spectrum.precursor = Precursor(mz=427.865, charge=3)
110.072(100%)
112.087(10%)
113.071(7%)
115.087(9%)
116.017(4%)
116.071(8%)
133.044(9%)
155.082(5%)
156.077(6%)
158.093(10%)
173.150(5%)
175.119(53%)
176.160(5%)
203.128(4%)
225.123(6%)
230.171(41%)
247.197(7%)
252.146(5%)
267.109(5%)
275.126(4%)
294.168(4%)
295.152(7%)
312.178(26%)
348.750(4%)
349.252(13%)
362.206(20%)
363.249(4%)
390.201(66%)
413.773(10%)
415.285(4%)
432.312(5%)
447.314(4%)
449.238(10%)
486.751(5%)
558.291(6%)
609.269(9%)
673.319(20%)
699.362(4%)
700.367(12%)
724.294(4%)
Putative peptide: [TMT6plex]-C[Carbamidomethyl]PADC[Carbamidomethyl]HHR (99%)
Chemical formula: C48[13C]4H81N18[15N]O15S2
Explained intensity: 75%
Backbone bonds with an ion: 6 of 7
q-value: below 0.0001
Source protein: Tenascin (Tnc, Q80YX1)
Organism: Mus musculus
Order not shown by the fragments: P2-A3
What each peak is: immonium H = 110.072, immonium R-NH3 = 112.087, immonium C(cam) = 133.044, y1-NH3 = 158.093, y1 = 175.119, y3++ = 225.123, whole tag = 230.171, int. HH = 275.126, y2-H2O = 294.168, y2-NH3 = 295.152, y2 = 312.178, a1 = 362.206, b1 = 390.201, y3 = 449.238, b3 = 558.291, y4 = 609.269, b4 = 673.319, y5 = 724.294

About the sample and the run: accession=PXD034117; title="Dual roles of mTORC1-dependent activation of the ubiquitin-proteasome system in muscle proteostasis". In terms of species, the sample is from Mus musculus. The sample: material: skeletal muscle. Protein digestion was performed with trypsin. Which instrument? Q Exactive HF.